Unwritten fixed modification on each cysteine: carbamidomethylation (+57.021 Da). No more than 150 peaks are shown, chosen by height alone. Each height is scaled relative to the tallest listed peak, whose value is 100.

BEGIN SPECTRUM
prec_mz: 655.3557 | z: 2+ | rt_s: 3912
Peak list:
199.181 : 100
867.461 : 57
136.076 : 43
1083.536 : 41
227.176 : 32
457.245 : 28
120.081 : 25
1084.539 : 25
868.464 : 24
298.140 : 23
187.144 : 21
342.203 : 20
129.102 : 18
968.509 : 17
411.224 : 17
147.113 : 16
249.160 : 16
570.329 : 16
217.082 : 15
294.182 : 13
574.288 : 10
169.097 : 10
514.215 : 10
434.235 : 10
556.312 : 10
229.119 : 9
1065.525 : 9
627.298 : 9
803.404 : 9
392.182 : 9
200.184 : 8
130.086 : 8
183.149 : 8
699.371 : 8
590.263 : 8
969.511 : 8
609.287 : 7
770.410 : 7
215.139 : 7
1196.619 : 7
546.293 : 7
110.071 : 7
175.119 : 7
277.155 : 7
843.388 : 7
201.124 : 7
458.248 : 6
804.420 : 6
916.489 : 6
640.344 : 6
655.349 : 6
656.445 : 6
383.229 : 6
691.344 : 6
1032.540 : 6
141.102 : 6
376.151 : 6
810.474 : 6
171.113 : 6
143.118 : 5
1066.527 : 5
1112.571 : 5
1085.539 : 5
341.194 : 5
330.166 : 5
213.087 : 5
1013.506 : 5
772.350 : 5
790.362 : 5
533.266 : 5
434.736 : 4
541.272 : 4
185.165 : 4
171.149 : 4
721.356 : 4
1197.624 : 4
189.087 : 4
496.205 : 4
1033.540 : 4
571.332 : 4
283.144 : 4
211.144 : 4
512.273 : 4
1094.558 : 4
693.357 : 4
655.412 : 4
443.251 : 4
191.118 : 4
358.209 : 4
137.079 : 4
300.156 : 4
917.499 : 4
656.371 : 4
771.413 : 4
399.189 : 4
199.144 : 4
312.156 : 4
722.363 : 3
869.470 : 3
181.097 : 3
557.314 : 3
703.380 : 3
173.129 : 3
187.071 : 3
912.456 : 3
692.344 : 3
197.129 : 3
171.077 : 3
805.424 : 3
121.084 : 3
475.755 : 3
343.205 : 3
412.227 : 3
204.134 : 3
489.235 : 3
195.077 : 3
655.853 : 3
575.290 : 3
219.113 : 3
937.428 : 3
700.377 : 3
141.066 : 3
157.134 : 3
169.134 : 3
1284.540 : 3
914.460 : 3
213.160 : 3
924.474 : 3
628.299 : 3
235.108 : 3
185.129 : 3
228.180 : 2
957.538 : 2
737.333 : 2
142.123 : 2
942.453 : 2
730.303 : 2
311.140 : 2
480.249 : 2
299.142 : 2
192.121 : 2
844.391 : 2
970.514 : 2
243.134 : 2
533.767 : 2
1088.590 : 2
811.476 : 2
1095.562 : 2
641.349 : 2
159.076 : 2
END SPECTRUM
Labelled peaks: 120.08: imm F, 121.08: imm F isotope, 129.10: y1-H2O, 130.09: y1-NH3, 136.08: imm Y, 137.08: imm Y isotope, 141.10: int PA-CO, 147.11: y1, 169.10: int PA, 189.09: int DT-CO, 199.18: a2, 200.18: a2 isotope, 201.12: int LD-CO, 215.14: int EI-CO, 217.08: int DT, 227.18: b2, 228.18: b2 isotope, 229.12: int LD, 243.13: int EI, 277.16: y2-NH3, 283.14: int YF-CO, 294.18: y2, 298.14: int PAE, 299.14: int PAE isotope, 311.14: int YF, 312.16: int LDT-H2O, 330.17: int LDT, 342.20: b3, 343.21: b3 isotope, 399.19: int TPAE, 411.22: int PAEI, 412.23: int PAEI isotope, 434.24: y7++, 434.74: y7++ isotope, 443.25: b4, 457.25: y3, 458.25: y3 isotope, 475.76: y8-H2O++, 533.27: y9-H2O++, 533.77: y9-H2O++ isotope, 570.33: y4, 571.33: y4 isotope, 574.29: int PAEIY, 575.29: int PAEIY isotope, 699.37: y5, 700.38: y5 isotope, 721.36: int PAEIYF, 722.36: int PAEIYF isotope, 770.41: y6, 771.41: y6 isotope, 867.46: y7, 868.46: y7 isotope, 869.47: y7 2nd isotope, 968.51: y8, 969.51: y8 isotope, 970.51: y8 2nd isotope, 1065.53: y9-H2O, 1066.53: y9-H2O isotope, 1083.54: y9, 1084.54: y9 isotope, 1085.54: y9 2nd isotope, 1196.62: y10, 1197.62: y10 isotope
Proposed sequence: LLDTPAEIYFK (prob. 0.99)
PTMs: none
Elemental formula: C63H96N12O18
Backbone bonds with an ion: 10 of 10
Precursor neutral mass: 1308.697 Da

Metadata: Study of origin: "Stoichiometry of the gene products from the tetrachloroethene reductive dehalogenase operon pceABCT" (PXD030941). Source organism: Dehalobacter restrictus. Proteins were cut into peptides with trypsin. Spectra from Orbitrap Exploris 480, fragmentation method HCD.